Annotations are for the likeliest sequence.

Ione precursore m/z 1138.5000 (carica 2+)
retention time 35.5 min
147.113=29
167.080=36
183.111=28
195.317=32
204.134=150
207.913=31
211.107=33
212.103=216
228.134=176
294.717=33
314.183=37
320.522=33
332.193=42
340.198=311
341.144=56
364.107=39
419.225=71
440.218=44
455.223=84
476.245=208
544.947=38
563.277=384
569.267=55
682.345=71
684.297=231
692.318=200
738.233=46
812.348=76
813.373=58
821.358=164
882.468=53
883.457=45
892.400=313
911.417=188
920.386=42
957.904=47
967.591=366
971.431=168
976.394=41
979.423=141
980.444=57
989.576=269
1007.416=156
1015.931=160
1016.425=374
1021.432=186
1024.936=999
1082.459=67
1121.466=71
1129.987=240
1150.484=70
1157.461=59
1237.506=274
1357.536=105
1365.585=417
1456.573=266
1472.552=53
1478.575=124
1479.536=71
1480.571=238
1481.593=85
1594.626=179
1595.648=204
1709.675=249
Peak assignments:
  147.113 y1
  204.134 y2
  211.107 b2-NH3
  212.103 int(NP)
  228.134 b2
  314.183 y3-H2O
  332.193 y3
  340.198 int(PNK)
  419.225 y4
  455.223 int(PNKD)
  476.245 y5
  563.277 y6
  569.267 int(PNKDN)
  682.345 b6
  684.297 b13-NH3^2+
  692.318 y7
  821.358 y8
  892.400 y9
  911.417 b8
  920.386 b18-H2O^2+
  976.394 y19^2+
  1015.931 y20-H2O^2+
  1016.425 y20-NH3^2+
  1021.432 y10
  1024.936 y20^2+
  1129.987 precursor-NH3^2+
  1150.484 y11
  1237.506 y12
  1365.585 y14
  1594.626 y16
  1709.675 y17
Ranking:
#1 LNPNKDNDGASEEAEESGSQGK - secure, 99%
Mods: none; Calculated monoisotopic mass: 2274.9836 Da; Precursor error: +0.8 ppm; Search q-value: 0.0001; Protein match: protein-serine/threonine phosphatase (Ppm1b, A0A0G2K7Q5); Protein positions: 389-410; Taxon: Rattus norvegicus

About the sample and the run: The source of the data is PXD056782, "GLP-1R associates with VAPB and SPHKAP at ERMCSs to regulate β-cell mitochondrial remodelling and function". The sample originates from Rattus norvegicus. Digested with trypsin. MS instrument: Q Exactive | fragmentation: HCD.